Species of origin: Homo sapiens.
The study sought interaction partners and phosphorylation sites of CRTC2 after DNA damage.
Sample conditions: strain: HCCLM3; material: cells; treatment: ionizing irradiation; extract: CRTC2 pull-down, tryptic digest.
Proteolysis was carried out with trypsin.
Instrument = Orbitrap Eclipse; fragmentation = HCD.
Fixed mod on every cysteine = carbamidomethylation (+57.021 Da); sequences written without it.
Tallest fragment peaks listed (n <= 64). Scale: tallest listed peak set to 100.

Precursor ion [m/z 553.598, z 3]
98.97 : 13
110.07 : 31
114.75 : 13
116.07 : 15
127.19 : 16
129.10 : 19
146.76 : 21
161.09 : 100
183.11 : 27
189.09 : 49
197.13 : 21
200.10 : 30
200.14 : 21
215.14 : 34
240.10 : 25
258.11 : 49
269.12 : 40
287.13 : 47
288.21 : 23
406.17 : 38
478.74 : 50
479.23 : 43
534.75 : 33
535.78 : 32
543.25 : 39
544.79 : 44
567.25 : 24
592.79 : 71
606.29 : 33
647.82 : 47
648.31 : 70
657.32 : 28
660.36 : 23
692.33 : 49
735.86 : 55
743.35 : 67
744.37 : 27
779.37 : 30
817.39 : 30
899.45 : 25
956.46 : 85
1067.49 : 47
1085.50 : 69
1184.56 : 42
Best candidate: TSSAQVEGGVHSLHSY 99%
Modifications: none; Monoisotopic mass: 1657.7696 Da; Intensity explained: 69%; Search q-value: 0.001; Protein match: Inosine-5'-monophosphate dehydrogenase 2 (IMPDH2, P12268); Specificity: one end was not made by the enzyme; Order not fixed by the main ion series: A4-Q5, G9-V10, S12-L13, S15-Y16
Annotated peaks:
161.09 → a2
956.46 → y9
592.79 → y11^2+
648.31 → y12-NH3^2+
1085.50 → y10
743.35 → y6
735.86 → y14^2+
478.74 → y9^2+
692.33 → y13^2+
258.11 → b3-H2O
189.09 → b2
287.13 → internal SAQ
647.82 → y12-H2O^2+
1067.49 → y10-H2O
1184.56 → y11
269.12 → y2
543.25 → y10^2+
406.17 → y3
606.29 → y5
110.07 → imm. H
200.10 → internal AQ
779.37 → y15^2+
899.45 → y8